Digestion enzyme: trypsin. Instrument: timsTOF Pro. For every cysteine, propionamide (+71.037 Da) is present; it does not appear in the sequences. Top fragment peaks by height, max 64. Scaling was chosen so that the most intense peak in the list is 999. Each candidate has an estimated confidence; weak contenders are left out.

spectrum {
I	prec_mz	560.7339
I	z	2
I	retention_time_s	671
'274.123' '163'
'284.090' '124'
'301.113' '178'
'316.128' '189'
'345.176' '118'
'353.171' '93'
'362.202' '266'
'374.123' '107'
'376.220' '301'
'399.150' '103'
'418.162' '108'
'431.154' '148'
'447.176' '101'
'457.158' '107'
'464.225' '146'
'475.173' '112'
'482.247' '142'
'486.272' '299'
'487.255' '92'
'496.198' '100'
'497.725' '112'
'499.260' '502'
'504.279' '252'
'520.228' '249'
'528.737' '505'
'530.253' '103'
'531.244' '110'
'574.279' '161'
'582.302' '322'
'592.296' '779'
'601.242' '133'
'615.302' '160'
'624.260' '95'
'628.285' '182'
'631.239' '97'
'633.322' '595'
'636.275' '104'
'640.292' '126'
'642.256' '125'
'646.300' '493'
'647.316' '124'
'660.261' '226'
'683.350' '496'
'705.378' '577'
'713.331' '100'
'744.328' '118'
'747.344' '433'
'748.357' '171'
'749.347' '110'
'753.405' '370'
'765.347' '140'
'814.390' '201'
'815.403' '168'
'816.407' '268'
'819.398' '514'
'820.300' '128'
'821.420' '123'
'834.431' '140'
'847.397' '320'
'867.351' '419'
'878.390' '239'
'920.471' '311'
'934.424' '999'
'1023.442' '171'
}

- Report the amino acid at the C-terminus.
  Residue: lysine (K).

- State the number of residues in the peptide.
  Number of residues: 9.

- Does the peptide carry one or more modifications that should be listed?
  Yes: cyclisation to pyroglutamate on the N-terminus and oxidation on M5.

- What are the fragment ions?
  362.202 y3, 499.260 y4, 646.300 y5, 747.344 y6, 878.390 y7, 374.123 b3, 475.173 b4, 345.176 y3-NH3, 582.302 y5-CH4SO, 628.285 y5-H2O, 683.350 y6-CH4SO, 814.390 y7-CH4SO, 457.158 b4-H2O, 447.176 a4, 528.737 parent-CH4SO++

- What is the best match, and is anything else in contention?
  [-17.0265]-QMMTM[+15.9949]HNTK
Match confidence: 0.99
Also possible: none in contention

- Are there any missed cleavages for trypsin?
  Zero missed sites.